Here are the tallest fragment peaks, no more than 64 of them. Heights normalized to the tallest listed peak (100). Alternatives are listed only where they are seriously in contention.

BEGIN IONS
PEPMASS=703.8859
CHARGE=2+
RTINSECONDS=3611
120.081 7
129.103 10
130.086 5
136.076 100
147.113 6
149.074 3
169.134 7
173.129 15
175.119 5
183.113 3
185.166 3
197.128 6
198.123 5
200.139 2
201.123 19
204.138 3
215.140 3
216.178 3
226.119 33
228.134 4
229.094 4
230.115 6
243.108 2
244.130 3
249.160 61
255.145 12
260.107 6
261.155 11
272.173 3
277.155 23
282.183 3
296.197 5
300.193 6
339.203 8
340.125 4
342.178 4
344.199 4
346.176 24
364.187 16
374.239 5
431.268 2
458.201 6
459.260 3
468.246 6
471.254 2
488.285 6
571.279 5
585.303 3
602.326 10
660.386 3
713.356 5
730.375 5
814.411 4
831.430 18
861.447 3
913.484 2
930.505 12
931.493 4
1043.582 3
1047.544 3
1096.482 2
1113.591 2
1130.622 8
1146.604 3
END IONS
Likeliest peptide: YLSLVTQNNLNK
Estimated confidence: 99%
Theoretical neutral mass: 1405.7565 Da
Bonds covered: 10 of 11
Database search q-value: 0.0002
Marked peaks: 129.103 is y1-H2O | 130.086 is y1-NH3 | 136.076 is imm Y | 147.113 is y1 | 173.129 is int. LS-CO | 183.113 is int. LS-H2O | 200.139 is int. NL-CO | 201.123 is int. LS | 228.134 is int. NL | 229.094 is int. NN | 230.115 is int. TQ | 243.108 is int. QN | 244.130 is y2-NH3 | 249.160 is a2 | 261.155 is y2 | 277.155 is b2 | 282.183 is int. SLV-H2O | 300.193 is int. SLV | 342.178 is int. NNL | 346.176 is b3-H2O | 364.187 is b3 | 374.239 is y3 | 458.201 is int. TQNN | 459.260 is b4-H2O | 471.254 is y4-NH3 | 488.285 is y4 | 585.303 is y5-NH3 | 602.326 is y5 | 713.356 is y6-NH3 | 730.375 is y6 | 814.411 is y7-NH3 | 831.430 is y7 | 913.484 is y8-NH3 | 930.505 is y8 | 1043.582 is y9 | 1113.591 is y10-NH3 | 1130.622 is y10 | 1146.604 is b10

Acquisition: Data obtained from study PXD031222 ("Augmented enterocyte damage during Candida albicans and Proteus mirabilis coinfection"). The study's record names Candida albicans and Proteus mirabilis HI4320. Conditions of this sample: strain: HI4320; medium: KBM cell culture medium; treatment: none (unconditioned medium); time: 5 h. Cleaved with trypsin. Instrument | Q Exactive HF.